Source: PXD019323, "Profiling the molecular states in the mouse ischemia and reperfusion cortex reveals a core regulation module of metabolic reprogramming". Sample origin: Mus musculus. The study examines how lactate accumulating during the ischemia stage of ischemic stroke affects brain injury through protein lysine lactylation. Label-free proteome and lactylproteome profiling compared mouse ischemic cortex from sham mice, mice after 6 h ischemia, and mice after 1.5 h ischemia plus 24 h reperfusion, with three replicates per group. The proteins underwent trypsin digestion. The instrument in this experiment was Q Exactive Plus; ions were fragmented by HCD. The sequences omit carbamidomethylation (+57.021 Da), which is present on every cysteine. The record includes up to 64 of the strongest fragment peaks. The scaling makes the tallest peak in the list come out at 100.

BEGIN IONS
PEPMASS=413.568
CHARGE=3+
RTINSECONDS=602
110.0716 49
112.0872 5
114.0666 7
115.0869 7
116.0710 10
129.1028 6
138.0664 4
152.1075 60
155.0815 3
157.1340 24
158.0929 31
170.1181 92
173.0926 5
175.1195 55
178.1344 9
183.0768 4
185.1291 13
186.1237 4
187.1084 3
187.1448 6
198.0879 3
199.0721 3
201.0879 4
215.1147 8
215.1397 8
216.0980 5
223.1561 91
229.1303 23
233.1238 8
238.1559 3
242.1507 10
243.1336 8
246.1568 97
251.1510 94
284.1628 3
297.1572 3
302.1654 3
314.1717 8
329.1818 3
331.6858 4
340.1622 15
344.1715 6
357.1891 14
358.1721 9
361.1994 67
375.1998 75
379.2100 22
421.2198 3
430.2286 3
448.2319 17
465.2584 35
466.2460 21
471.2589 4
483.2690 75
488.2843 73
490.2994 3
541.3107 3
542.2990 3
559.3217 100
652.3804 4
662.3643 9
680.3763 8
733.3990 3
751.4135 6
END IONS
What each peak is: y5 at 559.32; y2 at 246.16; b2 at 251.15; a2 at 223.16; y3 at 375.20; y4 at 488.28; b3-H2O at 361.20; y1 at 175.12; imm H at 110.07; y1-NH3 at 158.09; AI-CO internal at 157.13; y2-NH3 at 229.13; b3 at 379.21; b4 at 466.25; b4-H2O at 448.23; y3-H2O at 357.19; AI internal at 185.13; IQ internal at 242.15; b5-H2O at 662.36; y3-NH3 at 358.17; b5 at 680.38; AIE internal at 314.17; IE-CO internal at 215.14; IE internal at 243.13; b6 at 751.41; EA-CO internal at 173.09; imm R-NH3 at 112.09; QS internal at 216.10; b5-H2O++ at 331.69; EA-H2O internal at 183.08; EA internal at 201.09; y4-NH3 at 471.26; a5 at 652.38; IQS internal at 329.18; y5-NH3 at 542.30; QSK(+86.04) internal at 430.23; y5-H2O at 541.31; QS-H2O internal at 198.09; b6-H2O at 733.40
Candidate: HIQSK(+86.04)AIEAR (90%)
PTMs: hydroxyisobutyrylation on K5 | Chemical formula: C53H91N17O17 | Share of listed intensity explained: 72% | Species: Mus musculus | Neutral mass: 1237.682 Da | Order taken from the database: H1-I2